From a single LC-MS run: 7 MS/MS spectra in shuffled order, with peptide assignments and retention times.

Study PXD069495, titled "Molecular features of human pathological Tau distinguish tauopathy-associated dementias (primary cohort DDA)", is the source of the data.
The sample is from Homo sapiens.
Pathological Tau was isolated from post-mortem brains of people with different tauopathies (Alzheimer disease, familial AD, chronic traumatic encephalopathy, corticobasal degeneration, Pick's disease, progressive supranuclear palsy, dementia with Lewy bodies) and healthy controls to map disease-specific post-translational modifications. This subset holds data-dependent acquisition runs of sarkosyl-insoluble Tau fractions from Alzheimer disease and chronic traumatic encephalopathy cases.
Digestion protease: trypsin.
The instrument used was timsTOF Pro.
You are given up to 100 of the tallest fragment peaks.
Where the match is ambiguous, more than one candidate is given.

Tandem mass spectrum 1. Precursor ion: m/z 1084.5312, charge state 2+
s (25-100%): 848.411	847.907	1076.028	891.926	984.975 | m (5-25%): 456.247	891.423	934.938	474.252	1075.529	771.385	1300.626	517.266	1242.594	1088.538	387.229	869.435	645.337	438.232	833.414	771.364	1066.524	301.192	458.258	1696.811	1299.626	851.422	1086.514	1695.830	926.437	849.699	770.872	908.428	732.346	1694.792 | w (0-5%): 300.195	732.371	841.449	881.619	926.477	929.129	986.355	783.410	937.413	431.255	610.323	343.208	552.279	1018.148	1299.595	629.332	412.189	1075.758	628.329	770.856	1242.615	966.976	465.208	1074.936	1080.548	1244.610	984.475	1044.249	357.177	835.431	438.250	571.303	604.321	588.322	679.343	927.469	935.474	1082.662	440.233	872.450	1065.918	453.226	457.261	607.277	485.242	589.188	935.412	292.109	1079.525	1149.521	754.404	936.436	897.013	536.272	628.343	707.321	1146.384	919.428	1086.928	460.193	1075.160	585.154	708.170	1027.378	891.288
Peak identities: 343.208 -> y3 +PAR | 517.266 -> y5 +SS | 645.337 -> y7 +GA | 732.371 -> y8 +S | 833.414 -> y9 +T | 1088.538 -> y12 +PGT | 1242.615 -> y14 +PG | 1299.626 -> y15 +G | 770.872 -> y18^2 +PGS | 1694.792 -> y20 +PG | 847.907 -> y20^2 | 891.423 -> y21^2 +S | 934.938 -> y22^2 +S | 984.475 -> y23^2 +V | 300.195 -> b3 +TVV | 387.229 -> b4 +S | 474.252 -> b5 +S | 571.303 -> b6 +P | 628.329 -> b7 +G | 869.435 -> b10 +PGS | 1080.548 -> b13 +GPG | 926.437 -> y22-NH3^2 | 456.247 -> b5-H2O | 610.323 -> b7-H2O | 851.422 -> b10-H2O | 1075.529 -> p-H2O^2 | 1076.028 -> p-NH3^2 | 357.177 -> int. PGTT | 848.411 -> y20^2+i | 891.926 -> y21^2+i
Proposed peptide: TVVSSPGPGSGPGPGTTSGASSPAR, probability 99%
RT (min): 32.6

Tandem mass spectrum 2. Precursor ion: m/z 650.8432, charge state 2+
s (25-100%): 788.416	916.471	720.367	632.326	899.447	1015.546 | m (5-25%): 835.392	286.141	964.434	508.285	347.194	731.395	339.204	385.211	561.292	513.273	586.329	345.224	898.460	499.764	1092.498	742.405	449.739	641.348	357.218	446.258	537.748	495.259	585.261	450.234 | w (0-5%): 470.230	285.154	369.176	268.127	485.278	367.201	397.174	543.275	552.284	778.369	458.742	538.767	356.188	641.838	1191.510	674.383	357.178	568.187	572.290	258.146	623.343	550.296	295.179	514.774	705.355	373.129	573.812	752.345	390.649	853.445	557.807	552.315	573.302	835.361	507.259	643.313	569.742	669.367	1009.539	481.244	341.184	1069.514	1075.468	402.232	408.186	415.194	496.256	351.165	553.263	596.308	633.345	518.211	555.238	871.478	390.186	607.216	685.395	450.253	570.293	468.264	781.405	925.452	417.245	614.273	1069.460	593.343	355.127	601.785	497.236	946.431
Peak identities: 347.194 -> y3 +AEK | 446.258 -> y4 +V | 561.292 -> y5 +S[+27.9949] | 632.326 -> y6 +A | 731.395 -> y7 +V | 788.416 -> y8 +G | 916.471 -> y9 +Q | 458.742 -> y9^2 | 1015.546 -> y10 +V | 557.807 -> y11^2 +V | 586.329 -> y12^2 +G | 286.141 -> b3 +EGV | 385.211 -> b4 +V | 513.273 -> b5 +Q | 570.293 -> b6 +G | 669.367 -> b7 +V | 543.275 -> y5-H2O | 898.460 -> y9-H2O | 899.447 -> y9-NH3 | 449.739 -> y9-H2O^2 | 450.234 -> y9-NH3^2 | 499.764 -> y10-NH3^2 | 268.127 -> b3-H2O | 367.201 -> b4-H2O | 495.259 -> b5-H2O | 552.284 -> b6-H2O | 553.263 -> b6-NH3 | 258.146 -> a3 | 485.278 -> a5 | 641.838 -> p-H2O^2 | 357.178 -> int. AS[+27.9949]VA
Proposed peptide: EGVVQGVAS[+27.9949]VAEK, probability 90%
RT (min): 42.1

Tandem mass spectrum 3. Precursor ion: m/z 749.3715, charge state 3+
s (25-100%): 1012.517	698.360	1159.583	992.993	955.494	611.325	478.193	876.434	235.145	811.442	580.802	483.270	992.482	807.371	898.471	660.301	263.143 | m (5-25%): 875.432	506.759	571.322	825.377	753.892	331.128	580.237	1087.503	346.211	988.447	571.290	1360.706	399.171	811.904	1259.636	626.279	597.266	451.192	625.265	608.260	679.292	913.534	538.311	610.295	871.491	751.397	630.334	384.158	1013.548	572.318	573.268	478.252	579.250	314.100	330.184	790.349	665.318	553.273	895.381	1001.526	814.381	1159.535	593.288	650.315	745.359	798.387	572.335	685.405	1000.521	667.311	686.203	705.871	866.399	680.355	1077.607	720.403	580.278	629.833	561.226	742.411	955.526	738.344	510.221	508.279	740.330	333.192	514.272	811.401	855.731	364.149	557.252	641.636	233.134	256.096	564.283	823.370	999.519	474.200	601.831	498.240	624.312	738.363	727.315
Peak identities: 346.211 -> y3 +AQK | 483.270 -> y4 +H | 611.325 -> y6 +GA | 698.360 -> y7 +S | 811.442 -> y8 +L | 898.471 -> y9 +S | 955.494 -> y10 +G | 478.252 -> y10^2 | 1012.517 -> y11 +G | 506.759 -> y11^2 | 1159.583 -> y12 +F | 629.833 -> y13^2 +V | 680.355 -> y14^2 +T | 753.892 -> y15^2 +F | 811.401 -> y16^2 +D | 875.432 -> y17^2 +Q | 992.482 -> y19^2 +FS | 263.143 -> b2 +YV | 740.330 -> b6 | 988.447 -> b8 +FT | 1087.503 -> b9 +V | 498.240 -> y11-NH3^2 | 571.290 -> y12-H2O^2 | 608.260 -> b5-NH3 | 235.145 -> a2 | 364.149 -> int. DFT | 478.193 -> int. FSQD | 630.334 -> y13^2+i | 811.904 -> y16^2+i
Proposed peptide: YVFSQDFTVFGGSLSGAHAQK, probability 99%
RT (min): 76.3

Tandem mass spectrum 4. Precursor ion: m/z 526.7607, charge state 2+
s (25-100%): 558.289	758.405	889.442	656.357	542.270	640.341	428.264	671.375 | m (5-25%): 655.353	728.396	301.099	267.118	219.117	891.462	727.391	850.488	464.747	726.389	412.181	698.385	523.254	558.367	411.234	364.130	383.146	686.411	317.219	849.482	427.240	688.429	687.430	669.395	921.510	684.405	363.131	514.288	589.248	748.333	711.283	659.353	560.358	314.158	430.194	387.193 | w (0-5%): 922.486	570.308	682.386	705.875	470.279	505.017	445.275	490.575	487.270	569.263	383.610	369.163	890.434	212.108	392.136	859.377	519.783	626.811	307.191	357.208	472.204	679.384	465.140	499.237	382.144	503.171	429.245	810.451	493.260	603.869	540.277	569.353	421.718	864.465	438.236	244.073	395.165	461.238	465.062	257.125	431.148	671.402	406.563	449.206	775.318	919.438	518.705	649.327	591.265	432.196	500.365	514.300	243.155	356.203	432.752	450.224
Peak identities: 461.238 -> y4 | 558.289 -> y5 +P | 671.375 -> y6 +L | 758.405 -> y7 +S | 889.442 -> y8 +M | 382.144 -> b3 +YMS | 540.277 -> y5-H2O | 364.130 -> b3-H2O | 267.118 -> a2 | 412.181 -> int. PQGE
Proposed peptide: YMSLPQGEK, probability 99%
RT (min): 41.4

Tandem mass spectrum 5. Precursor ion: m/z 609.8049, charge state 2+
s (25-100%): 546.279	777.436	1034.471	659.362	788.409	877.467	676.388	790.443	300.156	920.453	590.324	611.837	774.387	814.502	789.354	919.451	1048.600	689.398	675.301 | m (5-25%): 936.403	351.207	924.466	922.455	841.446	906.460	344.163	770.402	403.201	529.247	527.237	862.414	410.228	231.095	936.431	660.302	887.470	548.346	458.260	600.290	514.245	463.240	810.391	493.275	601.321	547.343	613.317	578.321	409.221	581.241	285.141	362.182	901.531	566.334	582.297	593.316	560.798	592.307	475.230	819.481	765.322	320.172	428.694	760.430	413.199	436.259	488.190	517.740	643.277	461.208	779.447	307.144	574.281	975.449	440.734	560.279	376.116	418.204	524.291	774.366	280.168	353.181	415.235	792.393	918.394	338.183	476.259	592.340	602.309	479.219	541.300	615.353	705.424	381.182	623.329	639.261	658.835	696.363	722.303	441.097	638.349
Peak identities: 338.183 -> y2 +YR | 409.221 -> y3 +A | 546.279 -> y4 +H | 659.362 -> y5 +I | 788.409 -> y6 +E | 919.451 -> y7 +M | 1034.471 -> y8 +D | 517.740 -> y8^2 | 574.281 -> y9^2 +L | 300.156 -> b3 +ALD | 810.391 -> b7 | 320.172 -> y2-H2O | 529.247 -> y4-NH3 | 770.402 -> y6-H2O | 376.116 -> int. DME
Proposed peptide: ALDMEIHAYR, probability 99%
RT (min): 41.0

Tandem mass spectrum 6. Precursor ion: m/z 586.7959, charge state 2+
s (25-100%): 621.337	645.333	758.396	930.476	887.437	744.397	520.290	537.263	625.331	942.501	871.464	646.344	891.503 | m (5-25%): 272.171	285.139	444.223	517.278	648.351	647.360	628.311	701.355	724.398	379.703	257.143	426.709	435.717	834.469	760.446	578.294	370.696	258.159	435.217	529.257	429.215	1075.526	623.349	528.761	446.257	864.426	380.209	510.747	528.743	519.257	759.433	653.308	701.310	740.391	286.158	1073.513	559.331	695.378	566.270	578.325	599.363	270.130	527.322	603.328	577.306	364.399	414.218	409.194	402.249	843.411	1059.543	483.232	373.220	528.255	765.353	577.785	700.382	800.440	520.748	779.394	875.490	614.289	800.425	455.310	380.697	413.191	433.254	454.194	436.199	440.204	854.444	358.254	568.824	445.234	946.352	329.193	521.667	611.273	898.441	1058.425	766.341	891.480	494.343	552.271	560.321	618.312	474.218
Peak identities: 272.171 -> y2 +PR | 373.220 -> y3 +T | 520.290 -> y4 +F | 621.337 -> y5 +T | 758.396 -> y6 +H | 379.703 -> y6^2 | 887.437 -> y7 +E | 444.223 -> y7^2 | 1073.513 -> y8 +W | 537.263 -> y8^2 | 286.158 -> b2 +VW | 653.308 -> b5 +EHT | 603.328 -> y5-H2O | 740.391 -> y6-H2O | 370.696 -> y6-H2O^2 | 435.217 -> y7-H2O^2 | 435.717 -> y7-NH3^2 | 528.255 -> y8-H2O^2 | 528.743 -> y8-NH3^2 | 258.159 -> a2 | 577.785 -> p-H2O^2
Proposed peptide: VWEHTFTPR, probability 99%
RT (min): 50.8

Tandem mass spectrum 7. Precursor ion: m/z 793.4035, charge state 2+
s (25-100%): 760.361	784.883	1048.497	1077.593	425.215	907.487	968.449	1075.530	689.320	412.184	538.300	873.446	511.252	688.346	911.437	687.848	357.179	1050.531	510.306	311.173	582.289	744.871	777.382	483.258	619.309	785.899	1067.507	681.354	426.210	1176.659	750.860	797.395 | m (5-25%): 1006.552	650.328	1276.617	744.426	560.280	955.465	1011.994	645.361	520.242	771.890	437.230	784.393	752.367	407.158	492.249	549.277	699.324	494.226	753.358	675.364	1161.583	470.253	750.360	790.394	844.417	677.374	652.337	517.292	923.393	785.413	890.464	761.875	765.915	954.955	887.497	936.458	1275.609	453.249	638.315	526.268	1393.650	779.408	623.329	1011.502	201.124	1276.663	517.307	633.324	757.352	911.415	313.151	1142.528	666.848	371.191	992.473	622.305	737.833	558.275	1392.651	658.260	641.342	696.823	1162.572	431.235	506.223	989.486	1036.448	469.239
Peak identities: 549.277 -> y4 | 650.328 -> y5 +T | 797.395 -> y6 +F | 911.437 -> y7 +N | 1048.497 -> y8 +H | 1161.583 -> y9 +I | 1275.609 -> y10 +N | 638.315 -> y10^2 | 687.848 -> y11^2 +V | 744.871 -> y12^2 +N | 311.173 -> b3 +PNV | 425.215 -> b4 +N | 538.300 -> b5 +I | 675.364 -> b6 +H | 936.458 -> b8 +NF | 1393.650 -> b12-H2O | 510.306 -> a5 | 784.393 -> p-H2O^2 | 784.883 -> p-NH3^2 | 688.346 -> y11^2+i
Proposed peptide: PNVNIHNFTTSWR, probability 99%
RT (min): 64.8